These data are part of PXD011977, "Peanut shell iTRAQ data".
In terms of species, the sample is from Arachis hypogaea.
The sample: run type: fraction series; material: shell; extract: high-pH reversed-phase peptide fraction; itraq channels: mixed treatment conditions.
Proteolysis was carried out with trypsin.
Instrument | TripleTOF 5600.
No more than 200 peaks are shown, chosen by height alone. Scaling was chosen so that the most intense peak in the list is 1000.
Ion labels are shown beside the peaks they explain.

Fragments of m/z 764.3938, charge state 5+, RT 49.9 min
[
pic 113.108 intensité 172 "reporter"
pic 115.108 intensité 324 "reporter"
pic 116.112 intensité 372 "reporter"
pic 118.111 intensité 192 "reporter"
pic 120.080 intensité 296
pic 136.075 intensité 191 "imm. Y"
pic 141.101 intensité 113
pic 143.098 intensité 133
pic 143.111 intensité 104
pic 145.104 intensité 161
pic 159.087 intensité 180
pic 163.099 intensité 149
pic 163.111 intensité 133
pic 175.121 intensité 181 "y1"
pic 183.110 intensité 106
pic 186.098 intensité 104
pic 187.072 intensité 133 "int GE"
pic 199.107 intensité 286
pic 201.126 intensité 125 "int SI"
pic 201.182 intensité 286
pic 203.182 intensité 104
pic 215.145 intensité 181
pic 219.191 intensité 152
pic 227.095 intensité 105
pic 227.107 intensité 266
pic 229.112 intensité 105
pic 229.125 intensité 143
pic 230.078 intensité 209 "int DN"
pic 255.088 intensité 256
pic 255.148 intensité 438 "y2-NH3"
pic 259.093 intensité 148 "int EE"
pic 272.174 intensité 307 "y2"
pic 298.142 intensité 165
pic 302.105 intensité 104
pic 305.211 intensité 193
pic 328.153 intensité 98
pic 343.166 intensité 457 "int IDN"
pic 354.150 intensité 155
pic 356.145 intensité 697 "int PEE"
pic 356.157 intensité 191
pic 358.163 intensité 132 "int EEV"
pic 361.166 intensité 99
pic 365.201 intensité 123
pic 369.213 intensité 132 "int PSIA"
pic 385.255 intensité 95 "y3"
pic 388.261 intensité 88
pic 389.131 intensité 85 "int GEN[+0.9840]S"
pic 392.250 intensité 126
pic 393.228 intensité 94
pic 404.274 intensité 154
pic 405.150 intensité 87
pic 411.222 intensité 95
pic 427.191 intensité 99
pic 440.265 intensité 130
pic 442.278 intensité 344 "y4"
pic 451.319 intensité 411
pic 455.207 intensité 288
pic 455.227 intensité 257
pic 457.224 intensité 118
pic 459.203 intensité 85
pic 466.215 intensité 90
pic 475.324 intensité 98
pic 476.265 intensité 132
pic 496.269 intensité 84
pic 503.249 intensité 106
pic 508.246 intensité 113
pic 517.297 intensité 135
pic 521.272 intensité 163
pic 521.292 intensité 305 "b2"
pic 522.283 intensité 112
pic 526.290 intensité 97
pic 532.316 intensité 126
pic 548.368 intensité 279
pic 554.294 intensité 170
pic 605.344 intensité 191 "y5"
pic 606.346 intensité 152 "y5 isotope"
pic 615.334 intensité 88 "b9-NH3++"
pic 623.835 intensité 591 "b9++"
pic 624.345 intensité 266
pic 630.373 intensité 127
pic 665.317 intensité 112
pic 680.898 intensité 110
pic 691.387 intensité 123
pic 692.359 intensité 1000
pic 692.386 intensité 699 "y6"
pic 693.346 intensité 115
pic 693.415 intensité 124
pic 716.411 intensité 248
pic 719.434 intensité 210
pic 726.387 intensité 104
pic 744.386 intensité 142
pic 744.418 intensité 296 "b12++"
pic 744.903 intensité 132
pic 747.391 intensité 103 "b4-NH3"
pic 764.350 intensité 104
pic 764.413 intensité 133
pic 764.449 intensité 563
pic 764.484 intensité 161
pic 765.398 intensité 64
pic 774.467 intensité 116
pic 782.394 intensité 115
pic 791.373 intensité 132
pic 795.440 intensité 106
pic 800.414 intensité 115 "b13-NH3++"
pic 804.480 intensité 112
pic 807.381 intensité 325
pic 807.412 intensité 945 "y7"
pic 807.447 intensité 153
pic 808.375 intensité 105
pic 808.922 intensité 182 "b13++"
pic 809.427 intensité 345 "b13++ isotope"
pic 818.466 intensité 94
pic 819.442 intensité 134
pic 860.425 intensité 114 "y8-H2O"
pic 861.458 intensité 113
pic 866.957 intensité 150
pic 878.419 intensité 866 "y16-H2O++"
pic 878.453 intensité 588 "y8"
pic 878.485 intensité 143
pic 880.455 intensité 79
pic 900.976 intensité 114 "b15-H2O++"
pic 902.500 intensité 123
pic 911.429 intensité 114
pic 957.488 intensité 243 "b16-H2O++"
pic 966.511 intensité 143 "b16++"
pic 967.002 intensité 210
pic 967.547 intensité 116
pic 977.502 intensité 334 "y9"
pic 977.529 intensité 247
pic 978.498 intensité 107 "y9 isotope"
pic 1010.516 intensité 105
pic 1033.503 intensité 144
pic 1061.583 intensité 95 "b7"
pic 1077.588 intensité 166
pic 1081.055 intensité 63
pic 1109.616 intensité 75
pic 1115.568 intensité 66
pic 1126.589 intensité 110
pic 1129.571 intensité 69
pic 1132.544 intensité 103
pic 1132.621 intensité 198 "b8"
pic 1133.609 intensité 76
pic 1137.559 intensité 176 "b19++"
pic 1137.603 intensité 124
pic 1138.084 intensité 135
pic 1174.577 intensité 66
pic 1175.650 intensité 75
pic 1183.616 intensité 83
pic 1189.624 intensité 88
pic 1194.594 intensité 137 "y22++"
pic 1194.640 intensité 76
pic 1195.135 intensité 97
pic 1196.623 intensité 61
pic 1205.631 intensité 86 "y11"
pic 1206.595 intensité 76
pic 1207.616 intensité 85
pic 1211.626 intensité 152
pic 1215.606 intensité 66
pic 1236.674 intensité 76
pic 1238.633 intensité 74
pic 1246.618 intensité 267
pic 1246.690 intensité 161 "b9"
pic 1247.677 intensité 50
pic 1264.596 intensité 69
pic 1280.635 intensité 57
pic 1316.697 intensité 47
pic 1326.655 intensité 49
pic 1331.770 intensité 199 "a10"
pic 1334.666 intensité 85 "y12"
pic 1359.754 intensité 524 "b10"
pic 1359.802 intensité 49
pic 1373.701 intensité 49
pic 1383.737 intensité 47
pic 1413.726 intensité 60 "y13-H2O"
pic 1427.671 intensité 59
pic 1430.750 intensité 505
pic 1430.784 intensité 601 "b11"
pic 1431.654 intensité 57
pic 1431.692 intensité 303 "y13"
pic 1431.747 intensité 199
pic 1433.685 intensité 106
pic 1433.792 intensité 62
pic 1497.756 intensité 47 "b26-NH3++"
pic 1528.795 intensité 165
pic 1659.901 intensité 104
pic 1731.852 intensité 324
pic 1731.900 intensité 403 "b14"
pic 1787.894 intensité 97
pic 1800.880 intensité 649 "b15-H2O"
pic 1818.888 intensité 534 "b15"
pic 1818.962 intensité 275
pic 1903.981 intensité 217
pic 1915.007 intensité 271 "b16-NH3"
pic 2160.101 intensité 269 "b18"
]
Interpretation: [+304.2054]-TDSRPSIANLAGEN[+0.9840]SIIDNLPEEVVAN[+0.9840]SYGLPR
Probability correct: 80%
Other contenders: nothing close
Neutral mass: 3816.933 Da